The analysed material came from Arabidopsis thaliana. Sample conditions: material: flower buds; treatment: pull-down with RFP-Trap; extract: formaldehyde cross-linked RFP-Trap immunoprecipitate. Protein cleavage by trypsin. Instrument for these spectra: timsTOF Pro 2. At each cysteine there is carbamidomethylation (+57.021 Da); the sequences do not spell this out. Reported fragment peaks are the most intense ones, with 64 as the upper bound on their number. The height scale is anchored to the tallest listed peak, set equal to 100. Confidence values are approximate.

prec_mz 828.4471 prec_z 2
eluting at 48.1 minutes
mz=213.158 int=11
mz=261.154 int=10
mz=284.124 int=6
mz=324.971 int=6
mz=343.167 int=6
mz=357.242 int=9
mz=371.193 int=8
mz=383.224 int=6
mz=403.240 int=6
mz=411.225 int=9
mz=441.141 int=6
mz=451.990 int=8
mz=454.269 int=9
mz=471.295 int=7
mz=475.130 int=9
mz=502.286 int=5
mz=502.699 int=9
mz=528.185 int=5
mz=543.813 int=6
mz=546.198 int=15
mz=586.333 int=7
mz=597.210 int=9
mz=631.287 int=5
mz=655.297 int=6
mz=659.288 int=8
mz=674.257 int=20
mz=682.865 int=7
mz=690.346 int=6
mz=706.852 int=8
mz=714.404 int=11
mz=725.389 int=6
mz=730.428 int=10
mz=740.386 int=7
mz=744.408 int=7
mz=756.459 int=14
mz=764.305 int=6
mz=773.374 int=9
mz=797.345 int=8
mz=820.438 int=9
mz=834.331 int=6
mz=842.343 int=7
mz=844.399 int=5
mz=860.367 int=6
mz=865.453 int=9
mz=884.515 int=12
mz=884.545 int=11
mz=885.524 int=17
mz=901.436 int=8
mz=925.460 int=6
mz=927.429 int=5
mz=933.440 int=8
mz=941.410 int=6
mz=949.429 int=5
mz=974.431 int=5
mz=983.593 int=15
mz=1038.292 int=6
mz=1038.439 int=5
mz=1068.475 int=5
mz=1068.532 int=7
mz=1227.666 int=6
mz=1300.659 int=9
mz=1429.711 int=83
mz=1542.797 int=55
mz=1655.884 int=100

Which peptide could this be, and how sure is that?
IIN(+0.98)SDEVQSVVNPIK
Confidence: high

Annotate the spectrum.
1655.884 is prec, 1429.711 is y13, 1542.797 is y14, 983.593 is y9, 756.459 is y7, 884.515 is y8, 411.225 is b4-H2O, 454.269 is y4-NH3, 706.852 is y13-NH3^2, 471.295 is y4, 1068.532 is b10-H2O, 655.297 is b6-H2O, 1227.666 is y11

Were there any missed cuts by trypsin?
None present.

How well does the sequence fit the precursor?
m/z calculated: 828.4462. Resulting error: +1.1 ppm.

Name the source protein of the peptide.
Large ribosomal subunit protein uL4y (RPL4D, P49691), residues 299 to 313 (not unique: other genes encoding it, 4).

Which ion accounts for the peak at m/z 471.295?
What appears at m/z 471.295 is y4, namely the last 4 residues (NPIK), charge 1+.